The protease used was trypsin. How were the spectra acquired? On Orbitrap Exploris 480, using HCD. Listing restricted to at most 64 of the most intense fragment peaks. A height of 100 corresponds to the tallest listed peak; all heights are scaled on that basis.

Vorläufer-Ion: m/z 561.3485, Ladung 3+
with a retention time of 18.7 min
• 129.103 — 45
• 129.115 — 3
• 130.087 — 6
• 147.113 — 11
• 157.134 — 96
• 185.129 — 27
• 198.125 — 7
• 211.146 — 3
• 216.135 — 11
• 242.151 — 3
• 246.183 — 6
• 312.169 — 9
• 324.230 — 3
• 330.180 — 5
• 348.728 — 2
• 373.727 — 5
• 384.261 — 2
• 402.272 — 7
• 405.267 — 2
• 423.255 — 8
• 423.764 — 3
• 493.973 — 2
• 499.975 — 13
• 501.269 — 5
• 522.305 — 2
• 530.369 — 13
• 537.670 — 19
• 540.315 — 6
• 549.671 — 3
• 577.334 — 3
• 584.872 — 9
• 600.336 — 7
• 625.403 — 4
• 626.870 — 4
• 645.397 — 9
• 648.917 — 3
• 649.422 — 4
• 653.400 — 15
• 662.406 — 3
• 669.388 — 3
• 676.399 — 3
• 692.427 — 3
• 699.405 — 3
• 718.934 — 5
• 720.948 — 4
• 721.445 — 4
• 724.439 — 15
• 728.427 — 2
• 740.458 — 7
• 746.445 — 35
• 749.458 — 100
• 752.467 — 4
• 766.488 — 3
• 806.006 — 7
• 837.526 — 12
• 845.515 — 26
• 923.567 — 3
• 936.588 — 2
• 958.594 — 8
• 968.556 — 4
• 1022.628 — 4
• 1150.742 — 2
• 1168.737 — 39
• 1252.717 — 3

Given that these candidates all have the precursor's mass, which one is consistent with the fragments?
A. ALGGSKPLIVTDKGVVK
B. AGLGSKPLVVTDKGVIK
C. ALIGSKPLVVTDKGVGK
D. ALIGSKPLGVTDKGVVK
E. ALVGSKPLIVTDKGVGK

Answer: A (ALGGSKPLIVTDKGVVK).

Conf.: very high, 99%
Peaks accounted for:
y15++ 749.46
a2 157.13
y1-H2O 129.10
y11 1168.74
y7 746.45
b2 185.13
y8 845.52
y16+++ 537.67
b8 724.44
y5 530.37
y15+++ 499.98
b9 837.53
int SK 216.14
y1 147.11
y6 645.40
y11++ 584.87
y9 958.59
y8++ 423.26
int SK-H2O 198.13
y4 402.27
y16++ 806.01
y15-H2O++ 740.46
y1-NH3 130.09
y2 246.18
y7++ 373.73
int GGSK 330.18
b15++ 718.93
y14++ M+1 721.45
y14++ 720.95
y12++ M+1 649.42
y12++ 648.92
b14++ 669.39
int PL 211.15
int PLI 324.23
y13++ 692.43
b3 242.15
b10 936.59
y4-H2O 384.26
y7-H2O 728.43